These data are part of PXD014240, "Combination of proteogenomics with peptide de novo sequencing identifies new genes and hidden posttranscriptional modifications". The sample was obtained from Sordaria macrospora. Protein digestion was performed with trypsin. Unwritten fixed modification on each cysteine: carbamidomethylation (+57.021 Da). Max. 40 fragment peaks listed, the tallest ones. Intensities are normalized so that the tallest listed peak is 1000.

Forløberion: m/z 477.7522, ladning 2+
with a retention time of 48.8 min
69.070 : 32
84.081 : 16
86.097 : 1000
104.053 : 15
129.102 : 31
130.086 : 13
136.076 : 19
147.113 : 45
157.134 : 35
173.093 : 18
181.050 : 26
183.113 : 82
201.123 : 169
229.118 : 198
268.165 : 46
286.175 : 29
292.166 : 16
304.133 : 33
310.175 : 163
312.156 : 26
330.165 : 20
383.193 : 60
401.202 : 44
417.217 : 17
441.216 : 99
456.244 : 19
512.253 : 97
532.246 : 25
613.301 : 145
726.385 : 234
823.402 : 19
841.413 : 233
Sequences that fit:
#1 IDLTAMYK: 99%
Chemical formula: C43H71N9O13S
Monoisotopic mass: 953.4892 Da
Error: +0.7 ppm
Share of listed intensity explained: 91%
Bonds covered: 7 of 7
Source protein: CRAL-TRIO domain-containing protein (SMACR_03703, A0A8S9A4I2)
Species: Sordaria macrospora
Precursor neutral mass: 953.490 Da
Order taken from the database: none
Annotation:
mz,ion
147.113,y1
310.175,y2
441.216,y3
512.253,y4
613.301,y5
726.385,y6
841.413,y7
229.118,b2
129.102,y1-H2O
130.086,y1-NH3
292.166,y2-H2O
823.402,y7-H2O
201.123,a2
173.093,internal-TA
268.165,internal-LTA-H2O
286.175,internal-LTA
304.133,internal-TAM
312.156,internal-DLT-H2O
330.165,internal-DLT
401.202,internal-DLTA
417.217,internal-LTAM
84.081,immonium K-NH3
86.097,immonium L/I
104.053,immonium M
136.076,immonium Y